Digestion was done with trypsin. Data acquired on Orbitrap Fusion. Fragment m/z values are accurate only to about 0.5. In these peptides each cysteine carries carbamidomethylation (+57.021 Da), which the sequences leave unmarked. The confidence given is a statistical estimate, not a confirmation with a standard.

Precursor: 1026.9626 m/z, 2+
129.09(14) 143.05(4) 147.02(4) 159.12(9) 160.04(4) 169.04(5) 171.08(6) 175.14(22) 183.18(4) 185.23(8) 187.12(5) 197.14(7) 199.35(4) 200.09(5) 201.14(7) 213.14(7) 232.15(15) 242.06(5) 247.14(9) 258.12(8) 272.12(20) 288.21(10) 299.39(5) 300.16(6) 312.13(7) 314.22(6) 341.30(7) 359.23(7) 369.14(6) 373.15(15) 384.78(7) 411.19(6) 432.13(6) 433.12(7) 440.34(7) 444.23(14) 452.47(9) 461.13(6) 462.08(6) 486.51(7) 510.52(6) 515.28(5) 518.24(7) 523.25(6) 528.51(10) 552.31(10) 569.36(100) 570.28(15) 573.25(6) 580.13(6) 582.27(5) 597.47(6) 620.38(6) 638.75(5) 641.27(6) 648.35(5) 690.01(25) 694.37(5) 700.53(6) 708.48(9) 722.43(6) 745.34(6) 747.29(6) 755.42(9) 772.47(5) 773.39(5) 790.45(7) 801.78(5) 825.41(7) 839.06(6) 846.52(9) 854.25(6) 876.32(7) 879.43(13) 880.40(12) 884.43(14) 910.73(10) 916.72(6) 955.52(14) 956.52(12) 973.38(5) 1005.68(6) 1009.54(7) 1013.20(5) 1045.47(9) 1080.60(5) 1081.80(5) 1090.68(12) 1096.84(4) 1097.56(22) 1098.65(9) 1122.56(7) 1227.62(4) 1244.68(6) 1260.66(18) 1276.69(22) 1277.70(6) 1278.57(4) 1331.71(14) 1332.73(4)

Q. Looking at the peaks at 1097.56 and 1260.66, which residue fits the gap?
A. The peaks are 163.10 apart, matching tyrosine (Y) with residue mass 163.06.

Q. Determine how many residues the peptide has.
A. The peptide is 20 residues long.

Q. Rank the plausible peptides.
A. MDSTTGEAYAAAEADPVTPR
Match probability: 99%

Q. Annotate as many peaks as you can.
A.
175.14: y1+
272.12: y2+
373.15: y3+
569.36: y5+
755.42: y7+
884.43: y8+
955.52: y9+
1097.56: y11+
1260.66: y12+
1331.71: y13+
247.14: b2+
552.31: y5-NH3+
518.24: b5-H2O+
694.37: a7+
570.28: y5+ isotope
1098.65: y11+ isotope
1332.73: y13+ isotope

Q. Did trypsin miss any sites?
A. Missed sites: 0.

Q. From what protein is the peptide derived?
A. Pyridoxamine 5'-phosphate oxidase family protein (MSMEG_6519, A0R6E4), residues 164 to 183.

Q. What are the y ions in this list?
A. y1, y2, y3, y5, y7, y8, y9, y11, y12 and y13.